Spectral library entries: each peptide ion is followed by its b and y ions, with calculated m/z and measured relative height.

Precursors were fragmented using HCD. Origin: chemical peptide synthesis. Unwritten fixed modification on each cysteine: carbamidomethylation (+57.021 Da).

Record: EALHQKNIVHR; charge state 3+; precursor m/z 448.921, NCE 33
894.527;202 [y7+]
766.468;171 [y6+]
638.373;342 [y5+]
572.839;138 [y9++]
524.330;564 [y4+]
516.297;408 [y8++]
411.246;999 [y3+]
312.178;564 [y2+]
201.087;133 [b2+]
175.119;684 [y1+]

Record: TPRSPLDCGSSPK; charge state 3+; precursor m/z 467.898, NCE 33
984.457;6 [b9+]
960.445;19 [y9+]
863.393;54 [y8+]
767.405;375 [b7+]
750.309;927 [y7+]
652.378;259 [b6+]
650.819;386 [y12++]
635.282;780 [y6+]
602.293;98 [y11++]
539.294;28 [b5+]
492.732;11 [b9++]
480.726;27 [y9++]
475.251;873 [y5+]
464.221;10 [b8++]
442.241;473 [b4+]
418.230;167 [y4+]
384.206;227 [b7++]
375.658;34 [y7++]
355.209;58 [b3+]
331.198;283 [y3+]
326.692;58 [b6++]
318.145;226 [y6++]
270.150;484 [b5++]
244.166;999 [y2+]
221.624;98 [b4++]
209.618;10 [y4++]
199.108;237 [b2+]
147.113;193 [y1+]

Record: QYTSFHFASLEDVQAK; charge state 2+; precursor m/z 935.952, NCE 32
1579.775;115 [y14+]
1525.696;157 [b13+]
1478.727;139 [y13+]
1426.627;221 [b12+]
1311.600;64 [b11+]
1244.627;560 [y11+]
1182.558;75 [b10+]
1107.568;774 [y10+]
1069.474;60 [b9+]
982.442;150 [b8+]
960.500;717 [y9+]
911.405;191 [b7+]
889.463;498 [y8+]
871.923;60 [y15++]
802.430;191 [y7+]
790.391;216 [y14++]
764.336;299 [b6+]
763.352;71 [b13++]
739.867;86 [y13++]
713.817;142 [b12++]
689.346;204 [y6+]
627.277;85 [b5+]
622.817;359 [y11++]
560.304;306 [y5+]
480.209;48 [b4+]
445.277;722 [y4+]
393.177;193 [b3+]
346.208;601 [y3+]
292.129;391 [b2+]
218.150;999 [y2+]
147.113;469 [y1+]

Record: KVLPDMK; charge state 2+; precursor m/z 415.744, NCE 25
702.385;436 [y6+]
684.375;53 [b6+]
603.317;546 [y5+]
553.334;537 [b5+]
490.233;434 [y4+]
393.180;39 [y3+]
341.255;141 [b3+]
278.153;999 [y2+]
228.171;54 [b2+]
147.113;165 [y1+]